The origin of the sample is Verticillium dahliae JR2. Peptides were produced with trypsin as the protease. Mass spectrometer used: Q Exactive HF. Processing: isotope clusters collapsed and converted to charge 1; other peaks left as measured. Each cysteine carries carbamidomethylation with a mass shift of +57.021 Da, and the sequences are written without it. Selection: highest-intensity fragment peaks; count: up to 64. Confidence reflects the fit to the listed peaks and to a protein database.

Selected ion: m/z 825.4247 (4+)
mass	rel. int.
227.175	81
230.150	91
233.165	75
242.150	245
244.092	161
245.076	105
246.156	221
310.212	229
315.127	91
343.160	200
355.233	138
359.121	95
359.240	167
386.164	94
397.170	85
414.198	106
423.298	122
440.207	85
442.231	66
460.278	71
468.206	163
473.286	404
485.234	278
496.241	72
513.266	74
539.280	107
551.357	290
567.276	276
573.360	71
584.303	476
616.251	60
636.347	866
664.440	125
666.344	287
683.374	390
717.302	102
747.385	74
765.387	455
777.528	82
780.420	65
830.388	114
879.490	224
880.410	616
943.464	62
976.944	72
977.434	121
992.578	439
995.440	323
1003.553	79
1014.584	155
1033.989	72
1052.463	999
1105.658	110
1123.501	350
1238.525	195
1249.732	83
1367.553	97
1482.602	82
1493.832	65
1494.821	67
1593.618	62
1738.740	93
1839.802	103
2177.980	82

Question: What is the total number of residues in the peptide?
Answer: Its length is 30 residues.

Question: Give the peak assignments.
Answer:
mz,ion
1052.46,y9
636.35,y5
880.41,y7
584.30,b6
765.39,y6
992.58,b10
473.29,y4
683.37,b7
1123.50,y10
995.44,y8
551.36,internal-PVLLQ
666.34,b7-NH3
485.23,b5
567.28,b6-NH3
242.15,b3
310.21,internal-PVL
879.49,b9
246.16,y2
343.16,internal-NEV
1238.53,y11
359.24,y3
468.21,b5-NH3
244.09,internal-NE
355.23,internal-LLQ
664.44,internal-PVLLQL
423.30,internal-PVLL
977.43,y8-H2O
1105.66,b11
414.20,internal-ANEV
245.08,internal-DE
1839.80,y16
1367.55,y12
359.12,internal-DAGD
386.16,internal-AANE
1738.74,y15
315.13,internal-ANE
230.15,internal-TK
1482.60,y13
227.18,internal-LL
747.39,y6-H2O
976.94,y17++
442.23,internal-NEVV
780.42,b8
1593.62,y14-NH3

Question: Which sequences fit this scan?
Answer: {"VAANEVVPVLLQLLTKQDEDAGDDEYNLAR": "confident"}

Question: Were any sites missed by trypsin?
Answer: The sequence shows 1: after K16.

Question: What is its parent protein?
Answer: Importin-95 (BJF96_g6813, A0A444RTG5), residues 321 to 350.

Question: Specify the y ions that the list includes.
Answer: y2, y3, y4, y5, y6, y7, y8, y9, y10, y11, y12, y13, y15, y16 and y17.

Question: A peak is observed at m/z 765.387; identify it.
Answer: m/z 765.387 is identified as y6, representing the last 6 residues (EYNLAR), charge 1+.